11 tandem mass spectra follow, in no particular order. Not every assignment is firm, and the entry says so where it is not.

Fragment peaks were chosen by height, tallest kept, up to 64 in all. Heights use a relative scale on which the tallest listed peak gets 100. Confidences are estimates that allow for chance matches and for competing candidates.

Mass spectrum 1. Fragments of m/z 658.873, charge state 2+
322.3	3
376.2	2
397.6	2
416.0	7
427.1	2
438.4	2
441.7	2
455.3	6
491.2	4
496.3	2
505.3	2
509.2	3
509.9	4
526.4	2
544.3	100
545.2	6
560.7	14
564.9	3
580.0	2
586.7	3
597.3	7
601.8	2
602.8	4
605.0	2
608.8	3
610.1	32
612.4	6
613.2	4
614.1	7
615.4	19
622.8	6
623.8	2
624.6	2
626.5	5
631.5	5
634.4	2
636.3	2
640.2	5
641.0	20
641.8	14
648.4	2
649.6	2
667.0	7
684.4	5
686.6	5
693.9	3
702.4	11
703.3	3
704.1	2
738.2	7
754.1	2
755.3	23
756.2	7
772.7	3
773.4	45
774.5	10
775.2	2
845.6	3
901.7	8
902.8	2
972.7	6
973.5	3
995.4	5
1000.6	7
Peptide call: TSQVGAASAPAK(tmt)
How sure: confident, 98%
Peak assignments:
y8 901.7
y9 1000.6
b5-H2O 455.3
b9-H2O 755.3
y3 or b6 544.3
y4 or b7 615.4
y5 or b8 702.4
y6 or b9 773.4
y8 isotope 902.8

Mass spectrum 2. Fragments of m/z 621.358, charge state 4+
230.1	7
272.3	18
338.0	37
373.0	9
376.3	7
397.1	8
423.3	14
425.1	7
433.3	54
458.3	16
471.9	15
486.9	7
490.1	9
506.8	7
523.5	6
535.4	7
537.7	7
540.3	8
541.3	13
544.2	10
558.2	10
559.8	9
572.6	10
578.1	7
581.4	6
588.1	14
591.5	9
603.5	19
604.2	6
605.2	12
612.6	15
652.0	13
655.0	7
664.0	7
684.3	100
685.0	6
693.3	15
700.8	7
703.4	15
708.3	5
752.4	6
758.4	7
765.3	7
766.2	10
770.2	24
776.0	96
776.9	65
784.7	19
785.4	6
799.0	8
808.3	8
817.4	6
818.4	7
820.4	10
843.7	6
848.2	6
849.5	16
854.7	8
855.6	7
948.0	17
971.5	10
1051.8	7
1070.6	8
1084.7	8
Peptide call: K(tmt)K(tmt)AEGGGGGGRPGAPAAGDGK(tmt)
How sure: leaning, 75%
Peak assignments:
y1 376.3
y2 433.3
y4 605.2
y10++ 535.4
b7++ 544.2
b8++ 572.6
b14++ 820.4
b19+++ 684.3
b4++ or y8++ 458.3
b20+++ or y20-H2O+++ 703.4
b13++ or y17++ 784.7

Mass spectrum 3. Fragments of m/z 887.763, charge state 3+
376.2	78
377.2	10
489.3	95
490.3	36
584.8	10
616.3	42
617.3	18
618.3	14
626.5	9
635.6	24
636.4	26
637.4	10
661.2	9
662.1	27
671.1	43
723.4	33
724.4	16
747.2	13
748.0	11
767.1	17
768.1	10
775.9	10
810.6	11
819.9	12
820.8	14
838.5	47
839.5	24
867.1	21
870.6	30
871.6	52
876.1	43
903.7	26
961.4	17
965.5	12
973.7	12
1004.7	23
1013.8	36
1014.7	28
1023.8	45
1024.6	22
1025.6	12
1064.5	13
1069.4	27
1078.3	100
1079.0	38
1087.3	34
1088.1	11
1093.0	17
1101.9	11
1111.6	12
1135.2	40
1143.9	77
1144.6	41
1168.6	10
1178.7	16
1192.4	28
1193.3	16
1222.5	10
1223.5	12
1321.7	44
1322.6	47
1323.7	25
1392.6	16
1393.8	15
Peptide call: VSC(cam)LGVTDDGM(ox)AVATGSWDSFLK(tmt)
How sure: confident, 99%
Peak assignments:
y1 376.2
y2 489.3
y3 636.4
y4 723.4
y5 838.5
y6 1024.6
y7 1111.6
y8 1168.6
y8++ 584.8
y10++ 671.1
y17++ 1023.8
y19++ 1101.9
b6 616.3
b12 1222.5
b13 1321.7
b13++ 661.2
b14 1392.6
b16++ 775.9
b20++ 1013.8
b21++ 1087.3
b22++ 1143.9
y1 isotope 377.2
y2 isotope 490.3
b6 isotope 617.3
y3 isotope 637.4
y4 isotope 724.4
y5 isotope 839.5
y6 isotope 1025.6
b14 isotope 1393.8

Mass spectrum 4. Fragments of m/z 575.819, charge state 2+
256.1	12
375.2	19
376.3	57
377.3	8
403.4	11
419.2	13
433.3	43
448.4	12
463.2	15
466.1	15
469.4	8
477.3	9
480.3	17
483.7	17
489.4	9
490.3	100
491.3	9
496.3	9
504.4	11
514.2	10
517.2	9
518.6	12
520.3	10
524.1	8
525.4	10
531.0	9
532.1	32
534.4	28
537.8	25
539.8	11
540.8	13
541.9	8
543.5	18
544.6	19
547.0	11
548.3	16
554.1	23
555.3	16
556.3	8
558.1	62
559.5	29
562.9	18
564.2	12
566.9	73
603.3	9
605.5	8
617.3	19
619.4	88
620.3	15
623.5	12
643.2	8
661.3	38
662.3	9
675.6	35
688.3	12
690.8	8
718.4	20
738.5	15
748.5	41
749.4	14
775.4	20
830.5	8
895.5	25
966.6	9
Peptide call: IAAFEEGGK(tmt)
How sure: confident, 99%
Peak assignments:
y1 376.3
y2 433.3
y3 490.3
y4 619.4
y5 748.5
y6 895.5
y6++ 448.4
y7 966.6
b3 256.1
b6 661.3
b7 718.4
b8 775.4
b6-H2O 643.2
precursor-H2O++ 566.9
y1 isotope 377.3
y3 isotope 491.3
y4 isotope 620.3
b6 isotope 662.3
y5 isotope 749.4

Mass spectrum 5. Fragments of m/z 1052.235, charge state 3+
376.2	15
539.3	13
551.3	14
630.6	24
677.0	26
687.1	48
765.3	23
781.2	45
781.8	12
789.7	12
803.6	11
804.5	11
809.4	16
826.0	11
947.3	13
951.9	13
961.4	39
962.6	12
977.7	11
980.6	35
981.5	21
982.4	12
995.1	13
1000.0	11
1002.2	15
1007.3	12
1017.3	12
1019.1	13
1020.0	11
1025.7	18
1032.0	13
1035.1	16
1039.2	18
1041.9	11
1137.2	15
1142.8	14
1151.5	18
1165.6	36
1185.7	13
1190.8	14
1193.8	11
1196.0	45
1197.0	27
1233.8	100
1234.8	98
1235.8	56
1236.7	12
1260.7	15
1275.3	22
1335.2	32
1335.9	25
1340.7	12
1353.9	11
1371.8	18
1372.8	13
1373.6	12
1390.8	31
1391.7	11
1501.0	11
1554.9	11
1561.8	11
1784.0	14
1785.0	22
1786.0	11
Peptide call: (tmt)-YSAVDTNPLSLYVMHPFWNTIVK(tmt) at M+1
How sure: tentative, 60%
Not ruled out: (tmt)-YSAVDTNPLSLYVMHPFWN(deam)TIVK(tmt) [doubtful, 30%]
Peak assignments, taking the likeliest candidate:
y1 376.2
y5 803.6
y8 1233.8
y15++ 1039.2
b3 551.3
b5 765.3
b7 980.6
b9 1190.8
b11 1390.8
b14 1784.0
b15++ 961.4
y9-NH3 1353.9
b7-H2O 962.6
b10-NH3 1260.7
b11-H2O++ 687.1
b7 isotope 981.5
y8 isotope 1234.8
b11 isotope 1391.7

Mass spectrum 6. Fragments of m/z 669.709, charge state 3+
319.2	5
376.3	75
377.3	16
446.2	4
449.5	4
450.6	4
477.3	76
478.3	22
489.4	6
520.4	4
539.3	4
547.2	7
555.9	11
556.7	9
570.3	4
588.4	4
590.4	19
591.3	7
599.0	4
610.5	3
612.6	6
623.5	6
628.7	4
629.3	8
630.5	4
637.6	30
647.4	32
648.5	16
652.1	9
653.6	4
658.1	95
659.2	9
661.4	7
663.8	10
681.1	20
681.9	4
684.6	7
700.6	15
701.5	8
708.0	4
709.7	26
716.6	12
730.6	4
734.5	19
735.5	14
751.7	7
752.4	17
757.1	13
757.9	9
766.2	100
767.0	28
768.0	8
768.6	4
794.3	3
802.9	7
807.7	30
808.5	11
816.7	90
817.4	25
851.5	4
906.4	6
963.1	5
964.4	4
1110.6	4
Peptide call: QLYHLGVVEAYSGLTK(tmt)
How sure: confident, 99%
Peak assignments:
y1 376.3
y2 477.3
y3 590.4
y4 647.4
y5 734.5
y9++ 599.0
b9++ 520.4
b10 1110.6
b10++ 555.9
b11++ 637.6
b12++ 681.1
b13++ 709.7
b14++ 766.2
b15++ 816.7
b13-H2O++ 700.6
b14-H2O++ 757.1
b15-H2O++ 807.7
precursor-H2O+++ 663.8
y1 isotope 377.3
y2 isotope 478.3
y3 isotope 591.3

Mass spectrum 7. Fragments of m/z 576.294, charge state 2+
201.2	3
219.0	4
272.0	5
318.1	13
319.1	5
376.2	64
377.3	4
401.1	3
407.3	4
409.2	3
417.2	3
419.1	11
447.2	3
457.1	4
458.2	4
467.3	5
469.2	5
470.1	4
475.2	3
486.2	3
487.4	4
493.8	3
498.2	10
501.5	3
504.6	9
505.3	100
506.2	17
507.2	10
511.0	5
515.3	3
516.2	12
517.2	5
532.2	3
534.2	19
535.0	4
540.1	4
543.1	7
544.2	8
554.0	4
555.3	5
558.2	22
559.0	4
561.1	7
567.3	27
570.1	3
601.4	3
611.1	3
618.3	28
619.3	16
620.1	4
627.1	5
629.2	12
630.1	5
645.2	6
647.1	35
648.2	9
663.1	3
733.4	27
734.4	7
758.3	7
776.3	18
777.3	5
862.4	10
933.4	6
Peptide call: MSAEDIEK(tmt)
How sure: confident, 99%
Peak assignments:
y1 376.2
y2 505.3
y3 618.3
y4 733.4
y5 862.4
y6 933.4
b2 219.0
b4 419.1
b5 534.2
b6 647.1
b7 776.3
y3-NH3 601.4
b3-H2O 272.0
b4-H2O 401.1
b5-H2O 516.2
b6-H2O 629.2
b7-H2O 758.3
precursor-H2O++ 567.3
y1 isotope 377.3
y2 isotope 506.2
b5-H2O isotope 517.2
b5 isotope 535.0
b6-H2O isotope 630.1
b6 isotope 648.2
y4 isotope 734.4
b7 isotope 777.3

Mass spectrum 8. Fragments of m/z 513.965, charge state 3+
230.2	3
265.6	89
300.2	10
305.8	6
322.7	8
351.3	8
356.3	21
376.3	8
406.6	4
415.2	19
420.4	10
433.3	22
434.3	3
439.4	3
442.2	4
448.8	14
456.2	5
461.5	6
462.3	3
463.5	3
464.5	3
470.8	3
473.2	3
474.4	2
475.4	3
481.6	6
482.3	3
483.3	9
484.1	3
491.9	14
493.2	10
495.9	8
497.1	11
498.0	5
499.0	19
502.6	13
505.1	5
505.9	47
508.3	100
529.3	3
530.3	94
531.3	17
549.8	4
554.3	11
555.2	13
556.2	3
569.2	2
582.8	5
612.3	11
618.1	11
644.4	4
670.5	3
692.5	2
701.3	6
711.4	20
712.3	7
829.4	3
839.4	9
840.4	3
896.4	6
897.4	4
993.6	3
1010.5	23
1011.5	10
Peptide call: RGDIIGVQGNPGK(tmt)
How sure: confident, 99%
Peak assignments:
y1 376.3
y2 433.3
y3 530.3
y3++ 265.6
y4 644.4
y4++ 322.7
y5 701.3
y5++ 351.3
y6 829.4
y8++ 493.2
y9++ 549.8
y12++ 692.5
b4 442.2
b5 555.2
b6 612.3
b7 711.4
b7++ 356.3
b8 839.4
b8++ 420.4
b9 896.4
b9++ 448.8
b10 1010.5
b10++ 505.9
b11++ 554.3
b12++ 582.8
y6++ or y2-H2O 415.2
precursor-H2O+++ 508.3
y2 isotope 434.3
y3 isotope 531.3
b5 isotope 556.2
b7 isotope 712.3
b8 isotope 840.4
b9 isotope 897.4
b10 isotope 1011.5

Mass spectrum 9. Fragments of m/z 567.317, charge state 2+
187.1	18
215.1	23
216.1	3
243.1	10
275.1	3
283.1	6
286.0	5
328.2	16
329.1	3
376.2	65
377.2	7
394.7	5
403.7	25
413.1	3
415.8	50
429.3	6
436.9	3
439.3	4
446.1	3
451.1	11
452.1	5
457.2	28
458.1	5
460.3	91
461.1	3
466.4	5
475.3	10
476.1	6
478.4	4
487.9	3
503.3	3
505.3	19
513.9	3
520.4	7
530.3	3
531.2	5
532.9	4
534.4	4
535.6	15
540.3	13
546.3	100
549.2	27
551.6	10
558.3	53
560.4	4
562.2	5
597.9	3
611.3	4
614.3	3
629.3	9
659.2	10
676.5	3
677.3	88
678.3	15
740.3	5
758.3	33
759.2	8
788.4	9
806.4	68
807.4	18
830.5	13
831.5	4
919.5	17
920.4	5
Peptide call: K(tmt)FGNPGER
How sure: doubtful, 25%
Peak assignments:
y6 629.3
b2 505.3
b3 562.2
b4 676.5
b6 830.5
b6++ 415.8
y6-H2O 611.3
a3 534.4
precursor-H2O++ 558.3
b6 isotope 831.5

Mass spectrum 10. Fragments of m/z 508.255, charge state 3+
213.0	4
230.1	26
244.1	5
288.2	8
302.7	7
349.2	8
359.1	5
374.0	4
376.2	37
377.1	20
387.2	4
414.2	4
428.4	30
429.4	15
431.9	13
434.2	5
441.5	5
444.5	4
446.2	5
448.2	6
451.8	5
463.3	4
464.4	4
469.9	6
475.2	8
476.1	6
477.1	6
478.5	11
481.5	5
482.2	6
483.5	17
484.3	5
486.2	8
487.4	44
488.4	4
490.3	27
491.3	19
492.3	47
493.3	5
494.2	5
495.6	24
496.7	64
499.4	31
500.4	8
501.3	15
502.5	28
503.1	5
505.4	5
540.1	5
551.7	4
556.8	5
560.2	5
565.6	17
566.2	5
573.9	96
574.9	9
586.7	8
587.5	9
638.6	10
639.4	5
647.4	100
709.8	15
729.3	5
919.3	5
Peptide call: DNFYQHNVEK(tmt)
How sure: confident, 99%
Peak assignments:
y1 376.2
y2 505.4
y5++ 428.4
y6++ 492.3
y7++ 573.9
y8++ 647.4
b2 230.1
b4 540.1
b7 919.3
y3-NH3 587.5
b2-NH3 213.0
a3 349.2
precursor-H2O+++ 502.5

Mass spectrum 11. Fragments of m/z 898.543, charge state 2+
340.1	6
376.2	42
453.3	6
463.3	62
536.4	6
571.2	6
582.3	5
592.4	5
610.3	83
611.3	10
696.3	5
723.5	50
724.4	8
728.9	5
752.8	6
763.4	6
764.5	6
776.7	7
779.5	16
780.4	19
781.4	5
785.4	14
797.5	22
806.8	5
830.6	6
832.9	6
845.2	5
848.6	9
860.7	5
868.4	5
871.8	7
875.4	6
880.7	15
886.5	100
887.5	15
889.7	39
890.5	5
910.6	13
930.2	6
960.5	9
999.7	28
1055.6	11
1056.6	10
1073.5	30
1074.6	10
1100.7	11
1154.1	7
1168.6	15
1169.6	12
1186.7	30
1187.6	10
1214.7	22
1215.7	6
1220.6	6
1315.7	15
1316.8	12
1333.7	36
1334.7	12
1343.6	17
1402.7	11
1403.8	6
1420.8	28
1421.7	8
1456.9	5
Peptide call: LIILENTIYLFSK(tmt)
How sure: confident, 99%
Peak assignments:
y1 376.2
y2 463.3
y3 610.3
y4 723.5
y5 886.5
y6 999.7
y7 1100.7
y8 1214.7
y9 1343.6
y10 1456.9
y10++ 728.9
y11++ 785.4
b3 340.1
b4 453.3
b5 582.3
b6 696.3
b7 797.5
b8 910.6
b9 1073.5
b10 1186.7
b11 1333.7
b12 1420.8
y3-H2O 592.4
b7-H2O 779.5
b7-NH3 780.4
b9-H2O 1055.6
b10-H2O 1168.6
b11-H2O 1315.7
b12-H2O 1402.7
precursor-H2O++ 889.7
y3 isotope 611.3
y4 isotope 724.4
b7-NH3 isotope 781.4
y5 isotope 887.5
b9 isotope 1074.6
b10 isotope 1187.6
y8 isotope 1215.7
b11 isotope 1334.7
b12 isotope 1421.7

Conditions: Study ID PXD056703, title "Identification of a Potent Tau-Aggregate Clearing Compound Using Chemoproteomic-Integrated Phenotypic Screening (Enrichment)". Taxonomy: Homo sapiens. Chemoproteomic target identification for a tau-aggregate clearing compound: SH-SY5Y cells were treated with photoaffinity/alkyne probe compounds with or without excess competitor compound, and probe-labelled proteins were enriched and quantified by TMT multiplexing. The study aims to find the protein targets (e.g. ER thioredoxin-domain proteins) that mediate tau aggregate clearance. Sample details: strain: SH-SY5Y; material: cell lysate; extract: streptavidin enrichment of probe-labelled proteins. Peptides were generated by digestion with trypsin. The spectra come from Orbitrap Fusion Lumos, and fragmentation was by CID. Fragment m/z values are accurate only to about 0.5.